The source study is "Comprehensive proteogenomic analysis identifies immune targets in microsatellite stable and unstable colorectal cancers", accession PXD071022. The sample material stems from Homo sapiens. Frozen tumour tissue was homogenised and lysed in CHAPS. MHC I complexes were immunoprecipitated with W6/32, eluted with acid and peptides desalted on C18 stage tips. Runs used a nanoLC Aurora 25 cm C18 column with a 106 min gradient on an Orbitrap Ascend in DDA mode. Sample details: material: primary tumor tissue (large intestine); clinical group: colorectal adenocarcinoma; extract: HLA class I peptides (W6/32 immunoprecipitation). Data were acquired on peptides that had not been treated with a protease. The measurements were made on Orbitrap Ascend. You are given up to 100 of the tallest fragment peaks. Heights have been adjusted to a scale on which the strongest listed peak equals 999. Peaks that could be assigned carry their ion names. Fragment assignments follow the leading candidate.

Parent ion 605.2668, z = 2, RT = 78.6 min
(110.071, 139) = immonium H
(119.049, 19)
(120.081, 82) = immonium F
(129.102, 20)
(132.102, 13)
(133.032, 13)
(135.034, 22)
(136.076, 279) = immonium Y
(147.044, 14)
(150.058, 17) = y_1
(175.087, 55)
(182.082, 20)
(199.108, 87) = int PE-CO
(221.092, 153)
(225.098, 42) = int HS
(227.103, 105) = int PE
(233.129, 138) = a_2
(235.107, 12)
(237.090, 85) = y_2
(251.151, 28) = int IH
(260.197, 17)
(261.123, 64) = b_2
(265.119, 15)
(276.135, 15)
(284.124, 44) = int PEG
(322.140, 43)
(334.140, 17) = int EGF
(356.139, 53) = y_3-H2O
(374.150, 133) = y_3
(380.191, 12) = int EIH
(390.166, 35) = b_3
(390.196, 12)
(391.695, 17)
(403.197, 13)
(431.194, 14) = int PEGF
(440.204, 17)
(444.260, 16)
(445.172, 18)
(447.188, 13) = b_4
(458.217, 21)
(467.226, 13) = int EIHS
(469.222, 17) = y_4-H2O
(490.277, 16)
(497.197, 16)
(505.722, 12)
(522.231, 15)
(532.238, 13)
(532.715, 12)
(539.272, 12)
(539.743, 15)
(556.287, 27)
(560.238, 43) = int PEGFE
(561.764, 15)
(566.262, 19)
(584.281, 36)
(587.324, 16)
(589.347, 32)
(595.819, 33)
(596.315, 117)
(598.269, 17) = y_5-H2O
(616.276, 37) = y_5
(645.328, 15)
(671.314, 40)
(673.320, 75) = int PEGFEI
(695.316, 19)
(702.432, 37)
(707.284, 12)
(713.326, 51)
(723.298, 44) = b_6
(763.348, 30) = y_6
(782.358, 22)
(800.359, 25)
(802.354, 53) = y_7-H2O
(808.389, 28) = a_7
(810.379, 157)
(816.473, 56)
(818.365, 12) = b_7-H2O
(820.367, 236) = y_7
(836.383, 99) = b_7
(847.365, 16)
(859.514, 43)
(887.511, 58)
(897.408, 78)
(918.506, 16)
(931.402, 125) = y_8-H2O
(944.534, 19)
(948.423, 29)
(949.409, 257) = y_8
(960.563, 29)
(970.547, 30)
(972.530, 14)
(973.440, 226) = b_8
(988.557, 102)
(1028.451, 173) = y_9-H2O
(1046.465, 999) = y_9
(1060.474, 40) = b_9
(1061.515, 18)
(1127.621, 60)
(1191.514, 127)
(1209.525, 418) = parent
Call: YPEGFEIHSM (99%)
Modifications: none
Molecular formula: C55H76N12O17S
Theoretical neutral mass: 1208.5172 Da
Precursor error: +1.5 ppm
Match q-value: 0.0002
Protein match: Long-chain-fatty-acid--CoA ligase 4 (ACSL4, O60488)
Location: 238-247
Organism: Homo sapiens